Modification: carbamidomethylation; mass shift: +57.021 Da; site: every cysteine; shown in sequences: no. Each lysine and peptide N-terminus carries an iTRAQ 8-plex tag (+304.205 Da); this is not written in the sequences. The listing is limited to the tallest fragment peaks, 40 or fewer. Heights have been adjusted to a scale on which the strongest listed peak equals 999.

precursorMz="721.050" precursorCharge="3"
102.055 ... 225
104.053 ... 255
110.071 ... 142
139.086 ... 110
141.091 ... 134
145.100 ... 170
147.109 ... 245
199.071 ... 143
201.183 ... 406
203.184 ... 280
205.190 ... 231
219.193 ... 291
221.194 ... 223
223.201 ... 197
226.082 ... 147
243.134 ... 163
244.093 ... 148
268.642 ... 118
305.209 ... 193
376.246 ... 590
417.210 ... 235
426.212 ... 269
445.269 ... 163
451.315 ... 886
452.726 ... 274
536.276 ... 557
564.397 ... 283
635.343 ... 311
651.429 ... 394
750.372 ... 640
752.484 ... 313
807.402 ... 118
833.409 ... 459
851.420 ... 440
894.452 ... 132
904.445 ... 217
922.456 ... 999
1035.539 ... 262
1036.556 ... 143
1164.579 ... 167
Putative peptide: ACVDTALENMTSLK - 99%
Modified residues: only the fixed ones
Formula: C77[13C]14H157N23[15N]2O30S2
Measured neutral mass: 2160.128 Da
Explained peaks:
mz,ion
102.055,Imm-E
104.053,Imm-M
226.082,internal EN-H2O
243.134,internal LE
244.093,internal EN
305.209,tag ion
376.246,b1
451.315,y1
536.276,b2
564.397,y2
635.343,b3
651.429,y3
750.372,b4
752.484,y4
833.409,b5-H2O
851.420,b5
904.445,b6-H2O
922.456,b6
1035.539,b7
1164.579,b8

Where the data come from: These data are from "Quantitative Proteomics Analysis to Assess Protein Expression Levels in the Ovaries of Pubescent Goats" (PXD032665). Biological source: Capra hircus. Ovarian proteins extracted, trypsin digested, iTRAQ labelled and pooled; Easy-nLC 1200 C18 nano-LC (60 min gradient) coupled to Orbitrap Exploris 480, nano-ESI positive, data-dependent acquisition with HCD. Conditions of this sample: strain: Anhui white goat; material: ovary; itraq mix: prepubertal and pubertal ovaries. Digest: trypsin.